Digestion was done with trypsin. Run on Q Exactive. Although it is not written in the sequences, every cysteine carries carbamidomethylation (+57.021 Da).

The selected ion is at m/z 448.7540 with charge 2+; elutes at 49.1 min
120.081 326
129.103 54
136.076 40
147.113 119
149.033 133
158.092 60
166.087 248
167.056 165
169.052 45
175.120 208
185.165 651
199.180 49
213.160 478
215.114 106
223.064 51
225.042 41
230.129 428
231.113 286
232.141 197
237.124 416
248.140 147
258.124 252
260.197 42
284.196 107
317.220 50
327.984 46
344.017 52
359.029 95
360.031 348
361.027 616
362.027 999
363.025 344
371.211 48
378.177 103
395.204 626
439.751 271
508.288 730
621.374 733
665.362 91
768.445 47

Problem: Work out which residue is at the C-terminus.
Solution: Arginine (R).

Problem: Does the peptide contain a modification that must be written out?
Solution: No modifications to list.

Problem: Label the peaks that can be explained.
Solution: 175.120 -> y1, 232.141 -> y2, 395.204 -> y3, 508.288 -> y4, 621.374 -> y5, 768.445 -> y6, 665.362 -> b5, 158.092 -> y1-NH3, 215.114 -> y2-NH3, 378.177 -> y3-NH3, 258.124 -> b2-H2O, 371.211 -> b3-H2O, 248.140 -> a2, 439.751 -> precursor-H2O++, 120.081 -> immonium F, 136.076 -> immonium Y

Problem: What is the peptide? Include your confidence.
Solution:
1. QFLLYGR, secure, 99%

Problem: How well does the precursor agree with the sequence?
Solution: The deviation from the calculated m/z of 448.7531 is +2.1 ppm.

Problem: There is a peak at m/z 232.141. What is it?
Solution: Ion: y2. m/z: 232.141. Corresponds to the last 2 residues (GR), charge 1+.

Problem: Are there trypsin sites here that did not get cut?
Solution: No, none.